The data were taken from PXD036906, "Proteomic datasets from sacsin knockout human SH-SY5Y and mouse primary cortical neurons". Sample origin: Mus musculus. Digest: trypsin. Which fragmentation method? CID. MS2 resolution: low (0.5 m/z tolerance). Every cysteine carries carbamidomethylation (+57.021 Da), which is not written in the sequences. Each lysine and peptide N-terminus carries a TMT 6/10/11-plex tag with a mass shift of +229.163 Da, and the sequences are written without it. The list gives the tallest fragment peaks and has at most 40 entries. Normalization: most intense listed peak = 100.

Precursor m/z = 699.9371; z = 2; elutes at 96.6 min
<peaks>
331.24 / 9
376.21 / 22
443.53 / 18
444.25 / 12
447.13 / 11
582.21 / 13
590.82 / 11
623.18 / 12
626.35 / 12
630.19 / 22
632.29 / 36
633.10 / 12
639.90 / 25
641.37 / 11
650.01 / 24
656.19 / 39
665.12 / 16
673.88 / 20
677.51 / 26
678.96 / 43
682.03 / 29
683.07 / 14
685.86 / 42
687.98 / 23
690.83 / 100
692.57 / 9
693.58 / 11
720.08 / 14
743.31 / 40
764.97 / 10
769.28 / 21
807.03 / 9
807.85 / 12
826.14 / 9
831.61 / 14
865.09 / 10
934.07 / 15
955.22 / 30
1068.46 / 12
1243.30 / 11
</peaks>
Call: TLWLPLSALR
Confidence: 90%
Modifications: only the fixed ones; Explained intensity: 32%; Backbone bonds with an ion: 4 of 9; Protein: E3 ubiquitin-protein ligase MARCHF11 (Marchf11, Q8CBH7); Protein's organism: Mus musculus
Labelled peaks: 376.21 is y7-18^2+, 444.25 is b2, 630.19 is b3, 656.19 is y6, 690.83 is p-18^2+, 743.31 is b4, 769.28 is y7, 1068.46 is y9